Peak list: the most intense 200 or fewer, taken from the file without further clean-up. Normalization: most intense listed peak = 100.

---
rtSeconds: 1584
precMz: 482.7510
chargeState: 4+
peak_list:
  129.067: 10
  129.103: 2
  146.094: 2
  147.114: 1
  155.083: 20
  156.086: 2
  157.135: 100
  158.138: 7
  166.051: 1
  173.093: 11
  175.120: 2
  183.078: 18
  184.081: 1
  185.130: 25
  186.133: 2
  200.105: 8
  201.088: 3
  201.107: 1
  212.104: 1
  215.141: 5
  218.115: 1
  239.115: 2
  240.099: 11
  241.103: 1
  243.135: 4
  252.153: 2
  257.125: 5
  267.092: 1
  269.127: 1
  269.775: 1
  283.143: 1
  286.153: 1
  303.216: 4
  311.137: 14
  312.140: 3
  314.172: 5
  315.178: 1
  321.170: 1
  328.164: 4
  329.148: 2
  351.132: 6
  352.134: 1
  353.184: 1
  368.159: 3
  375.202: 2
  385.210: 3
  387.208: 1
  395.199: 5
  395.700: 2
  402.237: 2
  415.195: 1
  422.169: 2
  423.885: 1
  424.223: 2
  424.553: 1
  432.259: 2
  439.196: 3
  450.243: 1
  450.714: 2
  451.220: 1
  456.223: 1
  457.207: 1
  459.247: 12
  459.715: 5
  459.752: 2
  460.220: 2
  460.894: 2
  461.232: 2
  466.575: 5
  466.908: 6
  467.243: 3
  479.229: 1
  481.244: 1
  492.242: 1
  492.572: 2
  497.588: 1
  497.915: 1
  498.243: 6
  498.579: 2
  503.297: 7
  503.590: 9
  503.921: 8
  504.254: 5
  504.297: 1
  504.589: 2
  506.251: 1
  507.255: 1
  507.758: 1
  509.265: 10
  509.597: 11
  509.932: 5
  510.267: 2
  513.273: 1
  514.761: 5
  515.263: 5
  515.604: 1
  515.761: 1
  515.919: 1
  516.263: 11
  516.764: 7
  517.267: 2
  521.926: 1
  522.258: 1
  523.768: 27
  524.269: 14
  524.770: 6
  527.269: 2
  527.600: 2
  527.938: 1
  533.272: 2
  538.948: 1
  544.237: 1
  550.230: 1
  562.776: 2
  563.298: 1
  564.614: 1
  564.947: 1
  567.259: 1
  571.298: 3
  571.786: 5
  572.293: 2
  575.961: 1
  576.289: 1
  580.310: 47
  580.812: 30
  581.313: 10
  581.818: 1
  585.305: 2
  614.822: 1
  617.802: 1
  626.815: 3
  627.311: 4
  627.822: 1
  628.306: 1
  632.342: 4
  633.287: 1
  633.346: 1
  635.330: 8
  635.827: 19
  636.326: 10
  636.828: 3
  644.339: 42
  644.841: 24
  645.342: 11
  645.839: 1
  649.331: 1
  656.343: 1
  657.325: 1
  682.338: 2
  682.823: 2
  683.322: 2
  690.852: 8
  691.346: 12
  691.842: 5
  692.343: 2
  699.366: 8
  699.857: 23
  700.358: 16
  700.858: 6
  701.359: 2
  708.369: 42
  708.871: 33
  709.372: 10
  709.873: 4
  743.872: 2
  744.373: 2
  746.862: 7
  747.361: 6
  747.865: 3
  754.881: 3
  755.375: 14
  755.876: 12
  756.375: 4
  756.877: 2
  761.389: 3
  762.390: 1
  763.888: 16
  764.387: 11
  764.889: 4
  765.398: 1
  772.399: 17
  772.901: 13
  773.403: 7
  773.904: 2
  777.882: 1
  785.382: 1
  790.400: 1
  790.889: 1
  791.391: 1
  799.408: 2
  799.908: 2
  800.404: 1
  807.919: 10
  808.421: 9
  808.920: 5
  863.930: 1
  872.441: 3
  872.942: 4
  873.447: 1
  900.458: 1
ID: AIEAQQQLEREEAERK
Chance of being right: 99%
Precursor mass error: -0.5 ppm; Intensity explained: 70%; Backbone bonds with an ion: 14 of 15; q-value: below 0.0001; Protein match: Uncharacterized abhydrolase domain-containing protein DDB_G0269086-like (LOC113499605, A0A7E5W617); Protein positions: 576-591
What each peak is: 157.14 a2 | 580.31 y9^2 | 708.37 y11^2 | 644.34 y10^2 | 708.87 y11^2 M+1 | 580.81 y9^2 M+1 | 523.77 y8^2 | 185.13 b2 | 644.84 y10^2 M+1 | 699.86 y11-NH3^2 | 635.83 y10-NH3^2 | 183.08 int EA-H2O | 772.40 y12^2 | 763.89 y12-NH3^2 | 700.36 y11-NH3^2 M+1 | 524.27 y8^2 M+1 | 311.14 int EAQ-H2O | 772.90 y12^2 M+1 | 459.25 y7^2 | 764.39 y12-NH3^2 M+1 | 645.34 y10^2 M+2 | 173.09 int EA-CO | 581.31 y9^2 M+2 | 807.92 y13^2 | 709.37 y11^2 M+2 | 636.33 y10-NH3^2 M+1 | 808.42 y13^2 M+1 | 635.33 y10-H2O^2 | 200.11 int AQ | 699.37 y11-H2O^2 | 158.14 a2 M+1 | 503.30 y4 | 773.40 y12^2 M+2 | 700.86 y11-NH3^2 M+2 | 524.77 y8^2 M+2 | 314.17 b3 | 257.13 int QQ | 514.76 y8-H2O^2 | 515.26 y8-H2O^2 M+1 | 215.14 int IE-CO | 808.92 y13^2 M+2 | 303.22 y2 | 632.34 y5 | 709.87 y11^2 M+3 | 328.16 int AQQ | 764.89 y12-NH3^2 M+2 | 243.14 int IE | 872.94 y14^2 M+1 | 201.09 int EA | 636.83 y10-NH3^2 M+2 | 761.39 y6 | 312.14 int EAQ-H2O M+1 | 872.44 y14^2 | 385.21 b4 | 799.41 y13-NH3^2 | 432.26 y3 | 129.10 y1-H2O | 459.75 y7^2 M+1 | 773.90 y12^2 M+3 | 186.13 b2 M+1 | 329.15 int EAQ | 252.15 y4^2 | 701.36 y11-NH3^2 M+3 | 799.91 y13-NH3^2 M+1 | 538.95 y13^3 | 415.20 int ERE | 900.46 y7-NH3 | 456.22 int AQQQ | 645.84 y10^2 M+3 | 515.76 y8-H2O^2 M+2 | 863.93 y14-NH3^2 | 800.40 y13-NH3^2 M+2 | 513.27 b5 | 873.45 y14^2 M+2 | 286.15 int ER | 581.82 y9^2 M+3 | 633.35 y5 M+1 | 147.11 y1 | 762.39 y6 M+1 | 457.21 int EAQQ | 201.11 int AQ M+1 | 450.24 y7-H2O^2 | 544.24 int EREE | 184.08 int EA-H2O M+1 | 315.18 b3 M+1 | 387.21 y9^3

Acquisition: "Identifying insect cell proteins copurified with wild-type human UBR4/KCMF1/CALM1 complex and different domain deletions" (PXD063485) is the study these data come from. The analysed material came from Trichoplusia ni. Protein cleavage by trypsin. The fragmentation method was HCD, and the measurements were made on Orbitrap Exploris 480.